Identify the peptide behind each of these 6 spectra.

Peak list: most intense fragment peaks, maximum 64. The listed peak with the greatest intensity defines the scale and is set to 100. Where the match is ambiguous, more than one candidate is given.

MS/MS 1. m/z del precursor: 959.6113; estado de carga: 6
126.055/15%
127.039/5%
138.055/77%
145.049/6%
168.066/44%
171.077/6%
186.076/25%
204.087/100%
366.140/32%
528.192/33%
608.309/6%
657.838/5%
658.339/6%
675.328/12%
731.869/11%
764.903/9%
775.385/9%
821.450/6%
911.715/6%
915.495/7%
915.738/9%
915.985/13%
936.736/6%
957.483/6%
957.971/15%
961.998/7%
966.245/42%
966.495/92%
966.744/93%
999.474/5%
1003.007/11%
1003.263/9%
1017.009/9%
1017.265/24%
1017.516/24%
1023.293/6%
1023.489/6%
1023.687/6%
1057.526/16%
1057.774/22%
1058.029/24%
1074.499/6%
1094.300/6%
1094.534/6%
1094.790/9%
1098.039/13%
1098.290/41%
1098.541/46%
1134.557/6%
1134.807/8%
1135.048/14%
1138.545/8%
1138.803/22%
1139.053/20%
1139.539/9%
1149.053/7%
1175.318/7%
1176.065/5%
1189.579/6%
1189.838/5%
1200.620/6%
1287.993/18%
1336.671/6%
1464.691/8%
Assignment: IRDQELEDNVHISPN(HexNAc4Hex7Fuc1)GSIITIVGTRPSNHGAYR selected as M+1, 0.90
Modified residues: an N-glycan of composition HexNAc4Hex7Fuc1 on N15
Fragment matches: HexNAc fragment (138.06), HexNAc-2H2O (168.07), HexNAc-H2O (186.08), HexNAc (204.09), HexHexNAc (366.14), Hex2HexNAc (528.19), y11++ (608.31), y12++ (657.84), y12++ isotope (658.34), b11++ (675.33), b12++ (731.87), y14++ (764.90), b13++ (775.39), y15++ (821.45), Y1++++ (966.25), Y1++++ isotope (966.50), Y1++++ 2nd isotope (966.74), b8+ (999.47), Y2++++ (1017.01), Y2++++ isotope (1017.27), Y2++++ 2nd isotope (1017.52), y9+ (1057.53), Y4++++ (1098.04), Y4++++ isotope (1098.29), Y4++++ 2nd isotope (1098.54), Y5++++ (1138.55), Y5++++ isotope (1138.80), Y5++++ 2nd isotope (1139.05), Y1+++ (1287.99), Y1+Fuc+++ (1336.67)

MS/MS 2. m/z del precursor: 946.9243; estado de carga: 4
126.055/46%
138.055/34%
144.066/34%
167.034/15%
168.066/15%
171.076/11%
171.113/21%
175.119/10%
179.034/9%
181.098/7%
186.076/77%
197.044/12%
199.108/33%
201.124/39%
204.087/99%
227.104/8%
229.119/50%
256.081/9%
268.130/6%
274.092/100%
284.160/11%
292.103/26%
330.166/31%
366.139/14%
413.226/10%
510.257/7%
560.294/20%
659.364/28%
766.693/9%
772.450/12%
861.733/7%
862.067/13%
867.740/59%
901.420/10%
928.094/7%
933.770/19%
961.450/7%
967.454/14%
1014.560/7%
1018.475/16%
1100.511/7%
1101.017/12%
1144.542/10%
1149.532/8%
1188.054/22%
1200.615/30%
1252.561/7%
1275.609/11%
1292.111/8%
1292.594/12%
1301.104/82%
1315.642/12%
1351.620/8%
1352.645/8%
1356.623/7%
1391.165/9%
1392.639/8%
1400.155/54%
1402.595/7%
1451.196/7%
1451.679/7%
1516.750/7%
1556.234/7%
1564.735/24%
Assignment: DLTPTPESSGSFQEHTVDGENQIVFTHR with O-linked sugar of composition HexNAc1Hex1NeuAc1 (+656.228 Da) (unlocalised), 0.90
Fragment matches: HexNAc fragment (138.06), HexNAc fragment (144.07), HexNAc-2H2O (168.07), int TP-CO (171.11), y1+ (175.12), int TP-H2O (181.10), HexNAc-H2O (186.08), int TP (199.11), a2+ (201.12), HexNAc (204.09), int PE (227.10), b2+ (229.12), NeuAc-H2O (274.09), NeuAc (292.10), b3+ (330.17), HexHexNAc (366.14), y3+ (413.23), b5-H2O+ (510.26), y4+ (560.29), y5+ (659.36), y6+ (772.45), y23+++ (867.74), y24+++ (901.42), y25+++ (933.77), y26+++ (967.45), y19++ (1101.02), y20++ (1144.54), y21++ (1188.05), y10+ (1200.62), y23-NH3++ (1292.59), y23++ (1301.10), y11+ (1315.64), y24++ (1351.62), y25++ (1400.16), Y0++ (1564.74)

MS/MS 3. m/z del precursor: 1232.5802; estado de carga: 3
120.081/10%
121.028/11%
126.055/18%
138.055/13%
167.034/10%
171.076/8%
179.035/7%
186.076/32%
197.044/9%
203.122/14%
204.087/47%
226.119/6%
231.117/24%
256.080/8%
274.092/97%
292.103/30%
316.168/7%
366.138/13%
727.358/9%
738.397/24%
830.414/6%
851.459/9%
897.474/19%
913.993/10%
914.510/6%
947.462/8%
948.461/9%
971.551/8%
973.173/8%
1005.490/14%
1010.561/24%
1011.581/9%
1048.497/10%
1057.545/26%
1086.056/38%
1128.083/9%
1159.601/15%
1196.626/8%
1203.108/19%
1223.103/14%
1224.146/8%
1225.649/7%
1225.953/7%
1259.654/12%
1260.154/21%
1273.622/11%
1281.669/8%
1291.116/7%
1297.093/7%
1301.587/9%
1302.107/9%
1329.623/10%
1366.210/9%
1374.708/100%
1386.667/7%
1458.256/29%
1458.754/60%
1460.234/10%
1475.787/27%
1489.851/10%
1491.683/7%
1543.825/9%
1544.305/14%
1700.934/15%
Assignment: VMLSFGPSGATPQPPGVDLPSPSRPEK, carrying O-linked sugar of composition HexNAc1Hex1NeuAc2 (+947.323 Da) at an undetermined site, 0.90
Fragment matches: imm F (120.08), HexNAc fragment (138.06), HexNAc-H2O (186.08), a2+ (203.12), HexNAc (204.09), int PQ (226.12), b2+ (231.12), NeuAc-H2O (274.09), NeuAc (292.10), HexHexNAc (366.14), y14++ (738.40), y8+ (897.47), b10+ (947.46), b10+ isotope (948.46), y9+ (1010.56), b11+ (1048.50), y21++ (1057.55), y22++ (1086.06), y23++ (1159.60), y24++ (1203.11), y25++ (1259.65), y25++ isotope (1260.15), b13+ (1273.62), y12+ (1281.67), Y0++ (1374.71), y14-NH3+ (1458.75), y14+ (1475.79)

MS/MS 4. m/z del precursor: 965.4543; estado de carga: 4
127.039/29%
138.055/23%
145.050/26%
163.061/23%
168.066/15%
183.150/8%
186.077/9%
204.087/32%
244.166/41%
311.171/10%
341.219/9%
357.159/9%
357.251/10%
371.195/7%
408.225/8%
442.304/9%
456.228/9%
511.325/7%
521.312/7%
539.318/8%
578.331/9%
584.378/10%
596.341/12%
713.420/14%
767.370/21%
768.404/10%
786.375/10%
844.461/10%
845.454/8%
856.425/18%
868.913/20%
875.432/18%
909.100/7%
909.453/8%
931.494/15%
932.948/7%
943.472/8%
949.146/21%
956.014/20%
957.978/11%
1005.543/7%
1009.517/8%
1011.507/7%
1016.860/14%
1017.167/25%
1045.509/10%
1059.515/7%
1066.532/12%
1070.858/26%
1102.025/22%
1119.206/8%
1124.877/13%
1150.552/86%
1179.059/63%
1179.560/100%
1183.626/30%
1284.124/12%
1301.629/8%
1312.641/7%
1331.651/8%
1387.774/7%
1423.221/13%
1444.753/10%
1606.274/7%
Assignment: FDRYRLNYSLPTGQSMEVQLPK, glycosylated (about 1216 Da of glycan, composition uncertain), 0.90
Fragment matches: HexNAc fragment (138.06), HexNAc-2H2O (168.07), HexNAc-H2O (186.08), HexNAc (204.09), y2+ (244.17), int VQL (341.22), y3+ (357.25), y5+ (584.38), y6+ (713.42), y7+ (844.46), b14++ (856.43), y8+ (931.49), Y1+++ (949.15), Y3+++ (1070.86), Y4+++ (1124.88), Y1++ (1423.22)

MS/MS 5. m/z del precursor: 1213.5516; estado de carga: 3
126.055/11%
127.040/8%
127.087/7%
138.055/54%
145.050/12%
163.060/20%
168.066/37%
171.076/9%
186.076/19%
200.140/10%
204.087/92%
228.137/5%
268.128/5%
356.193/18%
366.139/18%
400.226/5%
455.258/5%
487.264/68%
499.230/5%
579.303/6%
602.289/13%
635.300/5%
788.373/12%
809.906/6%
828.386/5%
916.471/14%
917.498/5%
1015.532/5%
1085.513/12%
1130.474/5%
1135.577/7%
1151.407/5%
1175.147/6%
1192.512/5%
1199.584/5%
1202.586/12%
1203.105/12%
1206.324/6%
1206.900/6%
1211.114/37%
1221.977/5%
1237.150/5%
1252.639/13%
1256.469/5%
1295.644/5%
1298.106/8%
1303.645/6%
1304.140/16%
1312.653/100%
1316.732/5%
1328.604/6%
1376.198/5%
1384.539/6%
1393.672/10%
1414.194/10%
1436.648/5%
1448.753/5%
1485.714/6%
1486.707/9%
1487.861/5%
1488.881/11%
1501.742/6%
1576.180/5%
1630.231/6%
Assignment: NLQVYN(HexNAc2Hex5)ATSNSLTVKWDPASGR selected as M+1, 0.90
Modified residues: an N-glycan of composition HexNAc2Hex5 on N6
Fragment matches: HexNAc fragment (138.06), HexNAc-2H2O (168.07), HexNAc-H2O (186.08), a2+ (200.14), HexNAc (204.09), b2+ (228.14), b3+ (356.19), HexHexNAc (366.14), b4+ (455.26), y5+ (487.26), y6+ (602.29), y7+ (788.37), y15++ (809.91), y8+ (916.47), y9+ (1015.53), Y0++ (1211.11), Y1++ (1312.65), Y2++ (1414.19)

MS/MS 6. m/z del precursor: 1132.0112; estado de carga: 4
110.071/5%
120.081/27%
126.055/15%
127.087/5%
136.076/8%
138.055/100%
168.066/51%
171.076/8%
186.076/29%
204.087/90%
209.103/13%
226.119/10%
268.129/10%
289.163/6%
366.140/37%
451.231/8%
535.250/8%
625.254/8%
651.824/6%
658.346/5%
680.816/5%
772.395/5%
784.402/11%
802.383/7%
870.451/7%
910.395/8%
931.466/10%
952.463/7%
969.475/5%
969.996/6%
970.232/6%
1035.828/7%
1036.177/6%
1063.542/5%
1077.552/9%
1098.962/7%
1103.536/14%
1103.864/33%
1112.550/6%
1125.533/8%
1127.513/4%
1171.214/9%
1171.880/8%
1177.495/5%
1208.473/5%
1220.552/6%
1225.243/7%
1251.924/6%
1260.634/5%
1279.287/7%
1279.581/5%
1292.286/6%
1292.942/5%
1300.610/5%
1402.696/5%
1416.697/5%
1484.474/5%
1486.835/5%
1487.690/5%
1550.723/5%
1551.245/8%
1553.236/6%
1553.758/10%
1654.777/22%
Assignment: HAELSFVFLTDGVTGN(HexNAc3Hex5)DSLEESVHSMRK, 0.90
Modified residues: an N-glycan of composition HexNAc3Hex5 on N16
Fragment matches: imm H (110.07), imm F (120.08), HexNAc fragment (138.06), HexNAc-2H2O (168.07), HexNAc-H2O (186.08), HexNAc (204.09), b2+ (209.10), b4++ (226.12), HexHexNAc (366.14), b4+ (451.23), y11++ (651.82), y5+ (658.35), b7+ (784.40), b8+ (931.47), Y0+++ (1035.83), Y1+++ (1103.54), Y1+++ isotope (1103.86), Y2+++ (1171.21), Y3+++ (1225.24), b11+ (1260.63), b13+ (1416.70), Y0++ (1553.24), Y1++ (1654.78)

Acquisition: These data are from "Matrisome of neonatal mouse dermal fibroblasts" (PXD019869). Sample origin: Mus musculus. Proteins were subjected to digestion with trypsin. For these measurements the instrument was LTQ Orbitrap Velos.